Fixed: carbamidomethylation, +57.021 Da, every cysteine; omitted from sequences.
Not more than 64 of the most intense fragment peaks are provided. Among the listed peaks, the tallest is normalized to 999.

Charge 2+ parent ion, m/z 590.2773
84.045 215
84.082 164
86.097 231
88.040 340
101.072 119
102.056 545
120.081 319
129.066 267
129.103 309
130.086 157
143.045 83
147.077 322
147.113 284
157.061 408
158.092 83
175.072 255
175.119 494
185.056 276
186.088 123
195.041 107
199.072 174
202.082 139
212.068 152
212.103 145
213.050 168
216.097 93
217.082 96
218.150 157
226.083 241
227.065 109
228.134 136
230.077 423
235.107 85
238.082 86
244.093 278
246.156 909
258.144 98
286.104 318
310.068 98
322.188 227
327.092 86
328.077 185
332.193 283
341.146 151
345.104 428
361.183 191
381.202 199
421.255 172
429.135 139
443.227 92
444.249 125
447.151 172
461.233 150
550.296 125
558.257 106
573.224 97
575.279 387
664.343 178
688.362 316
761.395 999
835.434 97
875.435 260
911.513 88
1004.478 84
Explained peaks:
147.113 y1+
332.193 y3+
461.233 y4+
575.279 y5+
688.362 y6+
835.434 y7+
230.077 b2+
345.104 b3+
129.103 y1-H2O+
130.086 y1-NH3+
258.144 y2-NH3+
443.227 y4-H2O+
558.257 y5-NH3+
212.068 b2-H2O+
213.050 b2-NH3+
327.092 b3-H2O+
328.077 b3-NH3+
88.040 a1+
202.082 a2+
84.045 Imm-E-H2O
84.082 Imm-K-NH3
86.097 Imm-L/I
101.072 Imm-Q
102.056 Imm-E
120.081 Imm-F
Top candidate: DNDFLNEGQK - low, 45% / DNDFINEGQK - low, 45%
Mass alone cannot separate the I and L versions.
Neutral mass: 1178.540 Da
Apparently also in the isolation window: SSENPNEVFR (2+), giving b2+ 175.072, y1+ 175.119, y2+ 322.188, y3+ 421.255, y4+ 550.296, y5+ 664.343, y6+ 761.395, y7+ 875.435, y8+ 1004.478

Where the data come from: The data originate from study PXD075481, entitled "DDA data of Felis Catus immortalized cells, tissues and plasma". Material from Felis catus was analysed. Cleaved with trypsin. Data were collected with HCD fragmentation on Q Exactive HF.